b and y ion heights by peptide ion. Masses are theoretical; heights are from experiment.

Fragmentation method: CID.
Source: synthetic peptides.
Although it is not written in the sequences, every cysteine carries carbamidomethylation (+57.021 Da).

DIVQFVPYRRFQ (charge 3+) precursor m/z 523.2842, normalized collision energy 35
670.367 | 1000 y10(2+); 620.833 | 270 y9(2+);
556.804 | 140 y8(2+); 229.118 | 110 b2;
483.269 | 60 y7(2+); 328.187 | 50 b3;
433.735 | 40 y6(2+); 456.245 | 10 b4;
603.314 | 10 b5; 702.382 | 10 b6

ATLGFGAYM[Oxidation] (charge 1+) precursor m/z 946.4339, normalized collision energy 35
661.265 | 1000 y6; 774.349 | 737 y7;
781.388 | 509 b8; 604.244 | 351 y5;
457.175 | 333 y4; 618.325 | 281 b7;
329.117 | 263 y2; 400.154 | 70 y3;
490.266 | 53 b5; 547.287 | 53 b6;
875.397 | 35 y8

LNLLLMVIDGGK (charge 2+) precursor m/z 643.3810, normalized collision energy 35
832.460 | 1000 y8; 719.376 | 958 y7;
376.183 | 583 y4; 588.335 | 458 y6;
489.267 | 448 y5; 945.544 | 448 y9;
341.218 | 427 b3; 567.386 | 417 b5;
454.302 | 385 b4; 910.579 | 302 b8;
1058.628 | 302 y10; 797.495 | 208 b7;
698.427 | 188 b6; 228.134 | 167 b2;
586.839 | 115 y11(2+); 529.818 | 83 y10(2+);
1139.649 | 62 b11; 261.156 | 52 y3;
1082.628 | 52 b10; 473.276 | 31 y9(2+);
1025.606 | 31 b9; 1172.671 | 31 y11;
204.134 | 21 y2; 360.191 | 21 y7(2+);
416.733 | 21 y8(2+)

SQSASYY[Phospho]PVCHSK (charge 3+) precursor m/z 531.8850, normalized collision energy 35
689.779 | 1000 y11(2+); 680.755 | 180 b11(2+);
610.744 | 130 y9(2+); 646.263 | 130 y10(2+);
216.098 | 120 b2; 567.228 | 50 y8(2+);
727.356 | 40 y6; 364.181 | 30 y6(2+);
303.130 | 20 b3; 485.696 | 20 y7(2+);
461.199 | 10 b5; 867.292 | 10 b7

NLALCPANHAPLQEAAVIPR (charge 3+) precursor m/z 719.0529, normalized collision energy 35
964.512 | 1000 y18(2+); 928.994 | 680 y17(2+);
872.452 | 660 y16(2+); 792.436 | 550 y15(2+);
555.361 | 260 y5; 700.859 | 240 b13(2+);
800.899 | 230 b15(2+); 836.417 | 230 b16(2+);
885.951 | 230 b17(2+); 765.380 | 180 b14(2+);
484.324 | 170 y4; 299.171 | 160 b3;
626.398 | 160 y6; 385.256 | 130 y3;
755.441 | 120 y7; 942.493 | 120 b18(2+);
228.134 | 90 b2; 572.286 | 90 b5;
412.255 | 80 b4; 708.391 | 80 y13(2+);
272.172 | 60 y2; 547.322 | 60 y10(2+);
883.500 | 60 y8; 582.840 | 40 y11(2+);
636.830 | 40 b12(2+); 651.370 | 40 y12(2+);
1062.515 | 40 b10; 442.253 | 30 y8(2+);
1093.636 | 30 y10; 1272.652 | 30 b12;
580.287 | 20 b11(2+); 669.339 | 20 b6;
991.478 | 20 b9; 854.419 | 10 b8;
996.584 | 10 y9

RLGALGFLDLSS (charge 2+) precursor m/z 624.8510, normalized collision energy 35
572.330 | 1000 b11(2+); 528.814 | 690 b10(2+);
1056.620 | 420 b10; 943.536 | 300 b9;
828.509 | 240 b8; 472.272 | 200 b9(2+);
715.425 | 190 b7; 511.335 | 110 b5;
534.277 | 100 y5; 568.357 | 60 b6;
193.082 | 50 y2; 398.251 | 50 b4;
738.367 | 50 y7; 851.451 | 50 y8;
421.193 | 40 y4; 270.192 | 30 b2;
681.345 | 30 y6; 306.166 | 20 y3;
414.758 | 20 b8(2+); 979.509 | 20 y10;
327.214 | 10 b3; 358.216 | 10 b7(2+);
1143.652 | 10 b11

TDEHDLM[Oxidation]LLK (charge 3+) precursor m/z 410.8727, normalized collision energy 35
565.282 | 1000 y9(2+); 507.768 | 400 y8(2+);
217.082 | 110 b2; 520.316 | 110 y4;
373.281 | 100 y3; 374.717 | 60 y6(2+);
317.204 | 50 y5(2+); 147.113 | 40 y1;
242.095 | 30 b4(2+); 260.197 | 30 y2;
299.609 | 30 b5(2+); 346.124 | 30 b3;
429.669 | 30 b7(2+); 443.247 | 30 y7(2+);
486.211 | 30 b8(2+); 598.210 | 30 b5;
633.400 | 30 y5; 748.427 | 30 y6;
356.151 | 20 b6(2+); 542.753 | 20 b9(2+);
483.183 | 10 b4; 858.330 | 10 b7

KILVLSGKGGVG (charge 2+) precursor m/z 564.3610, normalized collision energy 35
674.383 | 1000 y8; 886.536 | 870 y10;
773.452 | 520 y9; 454.339 | 460 b4;
526.845 | 360 b11(2+); 474.267 | 350 y6;
999.620 | 350 y11; 654.455 | 230 b6;
355.270 | 180 b3; 337.695 | 160 y8(2+);
242.186 | 100 b2; 839.571 | 100 b8;
417.246 | 90 y5; 327.731 | 70 b6(2+);
477.311 | 60 b10(2+); 711.476 | 50 b7;
387.229 | 40 y9(2+); 567.423 | 40 b5;
953.614 | 40 b10; 896.593 | 30 b9;
356.242 | 20 b7(2+); 500.314 | 20 y11(2+);
289.151 | 10 y4; 443.771 | 10 y10(2+);
448.800 | 10 b9(2+)

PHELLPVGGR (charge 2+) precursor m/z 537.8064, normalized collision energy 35
840.494 | 1000 y8; 489.280 | 780 y9(2+);
485.283 | 750 y5; 235.119 | 700 b2;
590.330 | 480 b5; 711.451 | 470 y7;
598.367 | 350 y6; 364.162 | 170 b3;
477.246 | 170 b4; 289.162 | 150 y3;
786.451 | 80 b7; 388.230 | 30 y4;
175.119 | 20 y1; 450.751 | 20 b9(2+);
687.382 | 20 b6; 900.494 | 20 b9;
243.145 | 10 y5(2+); 977.553 | 10 y9

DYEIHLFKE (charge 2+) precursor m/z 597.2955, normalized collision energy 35
918.436 | 1000 b7; 539.782 | 843 y8(2+);
673.367 | 686 y5; 771.367 | 647 b6;
786.451 | 490 y6; 536.308 | 412 y4;
408.140 | 392 b3; 658.283 | 392 b5;
915.493 | 392 y7; 276.155 | 294 y2;
423.224 | 294 y3; 279.098 | 235 b2;
523.769 | 235 b8(2+); 1046.531 | 216 b8;
458.250 | 157 y7(2+); 521.224 | 118 b4;
393.729 | 59 y6(2+); 337.187 | 39 y5(2+);
459.721 | 39 b7(2+)

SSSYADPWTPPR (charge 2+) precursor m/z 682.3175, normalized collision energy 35
369.224 | 1000 y3; 995.411 | 1000 b9;
753.404 | 560 y6; 868.431 | 340 y7;
611.231 | 290 b6; 939.468 | 210 y8;
595.285 | 200 y10(2+); 470.272 | 160 y4;
638.801 | 110 y11(2+); 894.363 | 110 b8;
496.204 | 90 b5; 656.352 | 40 y5;
1102.532 | 40 y9; 425.167 | 30 b4;
551.769 | 30 y9(2+); 1189.564 | 30 y10;
272.172 | 20 y2; 708.284 | 20 b7

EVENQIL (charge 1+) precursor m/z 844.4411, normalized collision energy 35
713.346 | 1000 b6; 600.262 | 290 b5;
616.330 | 50 y5; 472.204 | 30 b4;
487.287 | 30 y4; 358.161 | 10 b3;
373.245 | 10 y3

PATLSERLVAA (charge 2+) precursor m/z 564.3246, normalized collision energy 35
484.282 | 1000 b9(2+); 519.801 | 970 b10(2+);
434.748 | 460 b8(2+); 470.261 | 370 b5;
967.557 | 290 b9; 745.420 | 280 y7;
959.552 | 220 y9; 868.489 | 200 b8;
658.388 | 90 y6; 858.504 | 90 y8;
529.346 | 80 y5; 270.145 | 60 b3;
378.206 | 50 b7(2+); 383.229 | 50 b4;
755.405 | 50 b7; 169.097 | 30 b2;
1030.589 | 30 y10; 260.160 | 20 y3;
515.798 | 20 y10(2+); 599.304 | 20 b6;
161.092 | 10 y2; 373.245 | 10 y4